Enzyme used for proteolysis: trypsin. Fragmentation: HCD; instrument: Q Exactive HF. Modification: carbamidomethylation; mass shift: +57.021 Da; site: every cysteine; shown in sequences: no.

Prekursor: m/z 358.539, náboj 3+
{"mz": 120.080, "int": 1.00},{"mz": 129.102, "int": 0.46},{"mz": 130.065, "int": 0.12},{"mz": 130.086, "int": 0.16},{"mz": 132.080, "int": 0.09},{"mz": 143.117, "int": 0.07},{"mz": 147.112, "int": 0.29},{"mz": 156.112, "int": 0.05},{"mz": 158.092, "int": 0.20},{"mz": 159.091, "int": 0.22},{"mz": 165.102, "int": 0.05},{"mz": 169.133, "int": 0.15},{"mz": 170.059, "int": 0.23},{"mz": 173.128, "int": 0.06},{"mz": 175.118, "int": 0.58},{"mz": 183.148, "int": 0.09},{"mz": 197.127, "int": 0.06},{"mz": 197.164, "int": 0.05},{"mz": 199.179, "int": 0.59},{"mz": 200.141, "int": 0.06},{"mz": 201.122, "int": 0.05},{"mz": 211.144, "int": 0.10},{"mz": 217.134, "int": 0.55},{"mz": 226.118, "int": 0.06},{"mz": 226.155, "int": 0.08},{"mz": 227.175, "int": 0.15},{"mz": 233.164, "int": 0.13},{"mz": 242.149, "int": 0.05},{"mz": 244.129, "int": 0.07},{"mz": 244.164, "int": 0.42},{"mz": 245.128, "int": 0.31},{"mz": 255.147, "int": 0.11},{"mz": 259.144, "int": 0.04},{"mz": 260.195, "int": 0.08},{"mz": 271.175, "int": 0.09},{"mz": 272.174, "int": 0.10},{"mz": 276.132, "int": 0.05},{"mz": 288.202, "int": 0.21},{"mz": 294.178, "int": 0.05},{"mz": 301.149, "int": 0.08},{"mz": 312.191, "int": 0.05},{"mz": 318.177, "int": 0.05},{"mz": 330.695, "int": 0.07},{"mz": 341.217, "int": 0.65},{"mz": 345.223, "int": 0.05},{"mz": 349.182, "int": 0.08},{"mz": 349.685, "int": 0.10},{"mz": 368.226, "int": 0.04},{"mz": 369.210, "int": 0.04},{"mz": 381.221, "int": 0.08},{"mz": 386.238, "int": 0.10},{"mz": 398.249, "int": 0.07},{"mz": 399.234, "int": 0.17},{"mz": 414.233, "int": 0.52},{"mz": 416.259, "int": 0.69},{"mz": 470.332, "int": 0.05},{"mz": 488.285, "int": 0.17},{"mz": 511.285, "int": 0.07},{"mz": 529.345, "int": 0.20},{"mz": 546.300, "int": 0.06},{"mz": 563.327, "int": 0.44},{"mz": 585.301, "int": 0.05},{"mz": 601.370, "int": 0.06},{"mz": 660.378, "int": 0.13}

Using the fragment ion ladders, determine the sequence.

The precursor sits at m/z 358.539 with charge 3+, so the neutral mass is 1072.595 Da.

For the y series, read from the C-terminus and start from water plus a proton (19.018):
y1 175.118: +156.100 = R
y2 288.202: +113.084 = L/I
y3 416.259: +128.057 = Q
y4 563.327: +147.068 = F
y5 660.378: +97.051 = P
Beyond the last y ion, up to the whole peptide (MH+): 413.22 = an open gap

b series, reading in from the N-terminus, initial value a proton (1.007):
b2 244.129: +243.122 = a gap that fits D + K, or R + S (order open)
b3 301.149: +57.020 = G
b4 414.233: +113.084 = L/I
b5 511.285: +97.052 = P

Sequence with mass gaps: (243.122 Da)GLPFQLR. Read L as L or I.

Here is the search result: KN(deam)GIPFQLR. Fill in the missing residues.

KN(deam) weighs 243.122, for the gap of 243.122.
The whole peptide comes to 1072.603 Da, against 1072.595 measured.

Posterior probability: 98%
Ion assignments:
imm(F) 120.080
y1-NH3 158.092
y1 175.118
b2-H2O 226.118
b2 244.129
y2-NH3 271.175
y2 288.202
b3 301.149
y5++ 330.695
a4 386.238
y3-H2O 398.249
y3-NH3 399.234
b4 414.233
y3 416.259
b5 511.285
y4-NH3 546.300
y4 563.327
y5 660.378